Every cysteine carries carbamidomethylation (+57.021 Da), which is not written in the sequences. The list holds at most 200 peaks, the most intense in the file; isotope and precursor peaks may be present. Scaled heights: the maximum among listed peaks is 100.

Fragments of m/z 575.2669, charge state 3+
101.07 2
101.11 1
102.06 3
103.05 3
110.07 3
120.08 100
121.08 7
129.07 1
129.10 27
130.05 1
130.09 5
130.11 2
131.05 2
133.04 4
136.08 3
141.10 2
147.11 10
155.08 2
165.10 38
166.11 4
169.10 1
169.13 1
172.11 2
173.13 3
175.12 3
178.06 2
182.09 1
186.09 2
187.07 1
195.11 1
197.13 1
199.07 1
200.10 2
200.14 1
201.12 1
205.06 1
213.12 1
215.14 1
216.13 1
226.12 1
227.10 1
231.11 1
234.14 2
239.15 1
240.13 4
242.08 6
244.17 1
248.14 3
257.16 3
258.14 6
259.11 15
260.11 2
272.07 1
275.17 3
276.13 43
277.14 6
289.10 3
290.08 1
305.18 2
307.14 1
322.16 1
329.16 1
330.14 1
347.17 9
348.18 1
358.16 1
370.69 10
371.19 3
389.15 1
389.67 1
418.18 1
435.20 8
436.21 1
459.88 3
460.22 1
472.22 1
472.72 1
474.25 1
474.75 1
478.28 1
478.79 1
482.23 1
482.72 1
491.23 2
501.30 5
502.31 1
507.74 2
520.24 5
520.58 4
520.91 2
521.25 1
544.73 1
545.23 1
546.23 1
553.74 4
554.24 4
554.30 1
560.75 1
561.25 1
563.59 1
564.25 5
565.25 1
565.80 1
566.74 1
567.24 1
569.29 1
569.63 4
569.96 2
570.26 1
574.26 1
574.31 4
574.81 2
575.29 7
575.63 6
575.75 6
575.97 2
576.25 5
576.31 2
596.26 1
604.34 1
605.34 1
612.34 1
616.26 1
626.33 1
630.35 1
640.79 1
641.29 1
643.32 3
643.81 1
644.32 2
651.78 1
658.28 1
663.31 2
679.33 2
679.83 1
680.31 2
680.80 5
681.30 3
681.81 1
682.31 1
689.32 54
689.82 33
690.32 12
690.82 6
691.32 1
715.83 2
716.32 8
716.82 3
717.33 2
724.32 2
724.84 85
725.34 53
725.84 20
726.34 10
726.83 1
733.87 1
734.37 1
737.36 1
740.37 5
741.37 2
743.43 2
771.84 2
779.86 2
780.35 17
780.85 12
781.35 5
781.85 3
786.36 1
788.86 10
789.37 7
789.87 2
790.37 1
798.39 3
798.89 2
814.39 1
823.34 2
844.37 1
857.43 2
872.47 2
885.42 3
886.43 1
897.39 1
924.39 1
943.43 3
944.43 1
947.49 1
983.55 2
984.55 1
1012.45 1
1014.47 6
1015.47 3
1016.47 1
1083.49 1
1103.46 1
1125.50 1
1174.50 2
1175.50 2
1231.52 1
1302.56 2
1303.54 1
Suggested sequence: FQAPARETCVECQK (confidence 99%)
Molecular formula: C71H114N22O24S2
Share of listed intensity explained: 65%
Precursor neutral mass: 1722.779 Da
Residues the ladder does not order: A5-E7
Peak annotations: y1 at 147.11; y2 at 275.17; y3 at 435.20; y4 at 564.25; y5 at 663.31; y6 at 823.34; y7 at 924.39; y10^2 at 640.79; y11^2 at 689.32; y11^3 at 459.88; y12^2 at 724.84; y13^2 at 788.86; b2 at 276.13; b3 at 347.17; y1-18 at 129.10; y1-17 at 130.09; y2-18 at 257.16; y2-17 at 258.14; y3-17 at 418.18; y4-18 at 546.23; y9-18^2 at 596.26; y11-18^2 at 680.31; y11-17^2 at 680.80; y12-18^2 at 715.83; y13-18^2 at 779.86; b2-17 at 259.11; b3-18 at 329.16; b3-17 at 330.14; a2 at 248.14; int. AP-28 at 141.10; int. AP at 169.10; int. QA-28 at 172.11; int. QA at 200.10; int. APA at 240.13; int. EC-18 at 272.07; int. CQ at 289.10; int. EC at 290.08; int. CVE at 389.15; imm. Q at 101.07; imm. K at 101.11; imm. E at 102.06; imm. F at 120.08; imm. C(cam) at 133.04; imm. F 13C at 121.08; y1-18 13C at 130.11; b2-17 13C at 260.11; b2 13C at 277.14; b3 13C at 348.18; y3 13C at 436.21; y11^3 13C at 460.22; y4 13C at 565.25; y10^2 13C at 641.29; y11-17^2 13C at 681.30; y11-17^2 13C2 at 681.81; y11-17^2 13C3 at 682.31; y11^2 13C at 689.82; y11^2 13C2 at 690.32; y11^2 13C3 at 690.82; y12^2 13C at 725.34; y12^2 13C2 at 725.84; y12^2 13C3 at 726.34; y13^2 13C at 789.37; y13^2 13C2 at 789.87; y13^2 13C3 at 790.37

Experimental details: organism=Homo sapiens. Recorded for this sample: strain: K562; material: nuclear fraction; extract: total protein; method: nanoLC-MS/MS Q Exactive Plus, data-dependent. Enzyme: trypsin. MS2 fragmentation method: HCD.